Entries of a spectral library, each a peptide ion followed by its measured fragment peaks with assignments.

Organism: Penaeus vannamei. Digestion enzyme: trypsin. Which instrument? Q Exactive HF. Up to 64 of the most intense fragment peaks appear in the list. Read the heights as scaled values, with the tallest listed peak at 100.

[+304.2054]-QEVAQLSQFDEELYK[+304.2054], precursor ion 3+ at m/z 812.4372
101.071/4 imm. Q
110.071/5
131.090/4
133.090/22
136.075/7 imm. Y
143.101/7
143.110/5
145.099/13
145.110/4
159.092/5
163.110/7
164.132/8
175.119/10
183.149/5
201.182/30
203.184/5
216.098/4
219.192/26
246.143/12
248.151/5
249.147/6
250.151/100
253.079/8
255.146/4
259.091/5
272.171/25
305.209/10
331.193/4
335.148/6
349.219/13
366.711/4
418.246/5
418.294/8
433.267/8 b1
451.315/28 y1
464.193/7
490.321/7
547.339/4
562.311/10 b2
579.218/8
604.376/10
614.378/20 y2
643.340/9
656.349/5
660.921/5
661.379/13 b3
727.464/9 y3
732.417/9 b4
815.387/10
856.507/4 y4
860.476/20 b5
869.502/4
880.338/4
897.494/6
930.414/5
973.560/8 b6
1066.563/9
1083.578/4
1090.481/46
1100.585/4 y6
1116.500/5
1276.582/31
1375.652/16
1461.660/4
Confidence in the match: 0.99

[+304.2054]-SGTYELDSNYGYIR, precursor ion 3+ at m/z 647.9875
102.055/18 imm. E
110.072/63
136.076/100 imm. Y
139.086/10
141.093/24
143.099/20
145.100/30
147.110/24
149.116/8
153.107/15
159.091/14
159.104/11
163.111/19
175.119/68 y1
177.102/10
201.182/54
203.183/19
205.190/9
219.193/36
221.194/21
221.637/36
223.201/12
229.118/9
250.147/35
253.079/16
293.112/9
304.161/84
305.208/26
309.685/17
323.220/13
358.189/16
368.732/10
381.194/17
392.238/9 b1
409.705/29
414.268/11
418.294/15
419.252/55
420.248/9
440.274/13
442.267/15
451.320/20
484.775/16
499.285/10
501.278/21
508.283/25 y4
532.299/23 b3-H2O
549.294/15
550.308/33 b3
642.340/32
671.352/17 y5
699.850/9
713.376/22 b4
741.363/13
762.417/18
785.395/11 y6
798.878/15
819.448/16
819.951/27
842.414/42 b5
872.428/26 y7
987.449/24 y8
1100.543/8 y9
1220.662/10
Confidence in the match: 0.99

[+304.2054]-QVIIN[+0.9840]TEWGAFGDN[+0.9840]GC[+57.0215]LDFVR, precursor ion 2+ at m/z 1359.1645
110.072/4
136.076/6
138.055/4
139.086/4
141.093/8
143.099/9
143.110/4
145.099/14
145.110/4
147.110/8
149.117/5
157.097/4
163.111/6
175.119/17 y1
201.182/17
203.184/11
204.086/4
205.191/6
219.193/12
221.194/9
223.201/5
233.095/6
253.079/14
305.208/11
314.155/5
322.238/4
405.274/10 a1
421.256/36 y3
432.266/6
433.269/100 b1
451.315/8
504.342/16 a2
508.336/3
531.339/5
532.337/66 b2
536.286/4 y4
565.357/6
617.425/8 a3
644.423/4
645.422/58 b3
646.397/15
647.379/7
717.453/5
723.426/9
730.515/3 a4
745.447/25
758.507/28 b4
838.459/5
866.420/78 y7
873.534/24 b5
935.445/5
941.571/5
963.434/7 y8-H2O
981.447/29 y8
1103.616/4 b7
1153.497/4 y10
1300.560/3 y11
1428.623/4 y13
1614.688/4 y14
1615.713/4
1844.805/8 y16
1845.785/9
1846.753/4
1959.834/6 y17
Confidence in the match: 0.99